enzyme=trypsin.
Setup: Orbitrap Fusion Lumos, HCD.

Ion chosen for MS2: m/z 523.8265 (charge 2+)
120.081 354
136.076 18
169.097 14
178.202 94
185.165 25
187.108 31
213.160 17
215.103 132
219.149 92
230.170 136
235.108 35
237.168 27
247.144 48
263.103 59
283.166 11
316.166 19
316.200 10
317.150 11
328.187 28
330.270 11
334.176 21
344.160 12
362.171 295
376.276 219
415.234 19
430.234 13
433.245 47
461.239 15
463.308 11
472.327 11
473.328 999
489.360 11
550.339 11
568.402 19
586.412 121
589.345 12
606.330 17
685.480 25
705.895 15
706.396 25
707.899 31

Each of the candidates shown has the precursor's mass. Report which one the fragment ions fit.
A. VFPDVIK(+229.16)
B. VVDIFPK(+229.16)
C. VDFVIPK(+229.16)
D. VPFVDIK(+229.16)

Best fit: C
Matched fragment ions of the b and y series: 3 for A, 2 for B, 7 for C and 2 for D.

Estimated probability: 98%
Peak assignments:
- y2, 473.328
- immonium F, 120.081
- b3, 362.171
- y1, 376.276
- tag ion, 230.170
- b2, 215.103
- y3, 586.412
- int. FV-CO, 219.149
- int. DF, 263.103
- int. FV, 247.144
- a4, 433.245
- int. DF-CO, 235.108
- a2, 187.108
- y4, 685.480
- int. VI-CO, 185.165
- a3, 334.176
- y3-H2O, 568.402
- int. VI, 213.160
- b4, 461.239
- b3-H2O, 344.160